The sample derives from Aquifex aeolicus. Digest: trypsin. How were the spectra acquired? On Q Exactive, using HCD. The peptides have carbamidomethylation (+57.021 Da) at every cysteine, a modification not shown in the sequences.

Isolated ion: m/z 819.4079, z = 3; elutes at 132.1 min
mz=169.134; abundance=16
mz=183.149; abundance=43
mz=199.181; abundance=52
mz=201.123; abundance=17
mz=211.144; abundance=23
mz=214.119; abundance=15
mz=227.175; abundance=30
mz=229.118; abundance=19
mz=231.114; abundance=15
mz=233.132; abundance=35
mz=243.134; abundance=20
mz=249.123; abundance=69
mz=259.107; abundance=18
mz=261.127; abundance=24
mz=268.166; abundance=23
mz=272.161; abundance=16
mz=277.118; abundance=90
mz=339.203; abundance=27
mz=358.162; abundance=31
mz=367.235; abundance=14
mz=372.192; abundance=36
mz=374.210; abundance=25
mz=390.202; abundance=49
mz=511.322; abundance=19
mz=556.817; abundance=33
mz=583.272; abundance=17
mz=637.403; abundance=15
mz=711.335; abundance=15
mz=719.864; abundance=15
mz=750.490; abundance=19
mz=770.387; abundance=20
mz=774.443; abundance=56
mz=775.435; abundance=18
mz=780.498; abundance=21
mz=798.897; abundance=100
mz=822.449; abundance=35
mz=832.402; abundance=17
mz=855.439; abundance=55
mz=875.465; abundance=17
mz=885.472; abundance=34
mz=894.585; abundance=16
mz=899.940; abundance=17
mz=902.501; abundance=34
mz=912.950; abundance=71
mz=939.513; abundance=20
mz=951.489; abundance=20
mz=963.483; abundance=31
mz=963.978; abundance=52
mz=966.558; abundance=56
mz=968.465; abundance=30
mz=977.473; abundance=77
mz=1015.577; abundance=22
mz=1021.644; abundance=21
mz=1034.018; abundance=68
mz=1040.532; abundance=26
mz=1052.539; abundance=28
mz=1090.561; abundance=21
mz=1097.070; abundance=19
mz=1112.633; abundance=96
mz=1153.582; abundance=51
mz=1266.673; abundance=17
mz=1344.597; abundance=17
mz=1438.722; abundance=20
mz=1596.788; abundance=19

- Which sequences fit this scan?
  EFLLEDIGTGDITTEGIYRGEK, firm

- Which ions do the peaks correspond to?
  y7 822.45, y8 951.49, y9 1052.54, y10 1153.58, y11 1266.67, y13 1438.72, y13^2 719.86, y14^2 770.39, y15 1596.79, y15^2 798.90, y16^2 855.44, y17^2 912.95, y18^2 977.47, y19^2 1034.02, y20^2 1090.56, b2 277.12, b3 390.20, y6-18^2 374.21, y18-18^2 968.47, b2-18 259.11, b3-18 372.19, a2 249.12, internal LL-28 199.18, internal DI-28 201.12, internal LL 227.18, internal DI 229.12, internal LE 243.13, internal IGT 272.16, internal LED 358.16

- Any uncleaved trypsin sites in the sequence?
  1 missed, following R19.